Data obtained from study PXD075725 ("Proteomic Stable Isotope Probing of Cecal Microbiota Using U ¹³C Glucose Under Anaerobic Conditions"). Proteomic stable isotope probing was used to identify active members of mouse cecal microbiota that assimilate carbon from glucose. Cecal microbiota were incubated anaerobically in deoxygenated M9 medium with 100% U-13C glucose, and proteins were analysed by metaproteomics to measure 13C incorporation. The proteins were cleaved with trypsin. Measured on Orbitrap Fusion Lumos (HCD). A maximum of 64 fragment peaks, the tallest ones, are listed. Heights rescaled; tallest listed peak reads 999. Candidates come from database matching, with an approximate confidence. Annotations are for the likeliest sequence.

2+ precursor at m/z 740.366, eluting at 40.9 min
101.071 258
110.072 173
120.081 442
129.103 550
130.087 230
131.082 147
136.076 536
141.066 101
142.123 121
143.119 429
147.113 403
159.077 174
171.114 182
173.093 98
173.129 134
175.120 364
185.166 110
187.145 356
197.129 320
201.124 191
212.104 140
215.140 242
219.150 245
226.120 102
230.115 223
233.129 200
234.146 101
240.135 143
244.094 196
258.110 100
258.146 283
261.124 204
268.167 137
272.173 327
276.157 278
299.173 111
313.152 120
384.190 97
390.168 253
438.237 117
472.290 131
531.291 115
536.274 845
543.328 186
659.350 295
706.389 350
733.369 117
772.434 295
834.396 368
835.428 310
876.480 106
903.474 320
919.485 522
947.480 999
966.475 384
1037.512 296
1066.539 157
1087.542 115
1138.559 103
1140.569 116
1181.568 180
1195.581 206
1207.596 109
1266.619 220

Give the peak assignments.
- 175.120: y(1)
- 531.291: y(4)
- 659.350: y(5)
- 772.434: y(6)
- 903.474: y(7)
- 1066.539: y(8)
- 1181.568: y(9)
- 171.114: b(2)
- 299.173: b(3)
- 143.119: a(2)
- 101.071: imm. Q
- 136.076: imm. Y

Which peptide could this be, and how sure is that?
AVQDYMIQEVQR, almost certain, 99%

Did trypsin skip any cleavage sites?
No site was missed.